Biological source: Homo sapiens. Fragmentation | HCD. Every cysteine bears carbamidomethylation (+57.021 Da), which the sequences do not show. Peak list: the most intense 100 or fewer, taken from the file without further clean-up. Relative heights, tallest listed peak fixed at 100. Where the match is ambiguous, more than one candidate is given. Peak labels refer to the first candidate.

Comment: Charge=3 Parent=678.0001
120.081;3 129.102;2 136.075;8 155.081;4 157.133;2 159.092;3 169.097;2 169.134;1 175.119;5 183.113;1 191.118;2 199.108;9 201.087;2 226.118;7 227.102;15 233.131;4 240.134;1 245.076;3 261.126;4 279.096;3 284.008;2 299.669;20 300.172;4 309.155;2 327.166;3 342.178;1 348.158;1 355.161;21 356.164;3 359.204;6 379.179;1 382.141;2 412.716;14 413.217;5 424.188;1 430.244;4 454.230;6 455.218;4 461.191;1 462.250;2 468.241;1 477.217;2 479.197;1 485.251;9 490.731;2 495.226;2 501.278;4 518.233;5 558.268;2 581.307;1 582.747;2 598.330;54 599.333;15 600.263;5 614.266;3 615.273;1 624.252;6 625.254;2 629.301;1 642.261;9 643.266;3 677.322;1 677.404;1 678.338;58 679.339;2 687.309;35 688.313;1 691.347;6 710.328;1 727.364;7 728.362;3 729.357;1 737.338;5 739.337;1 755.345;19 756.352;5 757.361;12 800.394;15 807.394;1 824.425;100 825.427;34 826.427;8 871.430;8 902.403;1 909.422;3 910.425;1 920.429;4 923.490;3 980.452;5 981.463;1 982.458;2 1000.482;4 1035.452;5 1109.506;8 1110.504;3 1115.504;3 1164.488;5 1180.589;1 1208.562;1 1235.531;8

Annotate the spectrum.
175.12: y1, 359.20: y3, 430.24: y4, 501.28: y5, 598.33: y6, 299.67: y6++, 824.43: y8, 412.72: y8++, 923.49: y9, 462.25: y9++, 1180.59: y12, 261.13: b2, 348.16: b3, 479.20: b4, 642.26: b5, 755.35: b6, 909.42: b8, 980.45: b9, 1109.51: b10, 1208.56: b11, 342.18: y3-NH3, 581.31: y6-NH3, 807.39: y8-NH3, 461.19: b4-H2O, 624.25: b5-H2O, 691.35: b6-CH4SO, 737.34: b6-H2O, 233.13: a2, 614.27: a5, 155.08: internal PG, 169.10: internal PA, 199.11: internal PE-CO, 201.09: internal AE, 226.12: internal PGA, 227.10: internal PE, 240.13: internal PAA, 327.17: internal AAPS, 355.16: internal PGAE, 382.14: internal SMY, 454.23: internal PGAEV, 495.23: internal ISMY, 136.08: imm. Y, 300.17: y6++ isotope, 356.16: internal PGAE isotope, 413.22: y8++ isotope, 599.33: y6 isotope, 615.27: a5 isotope, 625.25: b5-H2O isotope, 643.27: b5 isotope, 756.35: b6 isotope, 825.43: y8 isotope, 826.43: y8 2nd isotope, 910.43: b8 isotope, 981.46: b9 isotope, 1110.50: b10 isotope

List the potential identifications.
M(ox)ISMYLPGAEVPEPAAPSR
ID confidence: near certain, 99%

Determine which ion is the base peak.
Ion y8 is the peak at m/z 824.425: the last 8 residues (PEPAAPSR), charge 1+.

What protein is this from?
Transcription factor SOX-2 (SOX2, P48431), residues 273 to 291.

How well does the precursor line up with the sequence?
The error is -1.0 ppm, given a calculated m/z of 678.0008.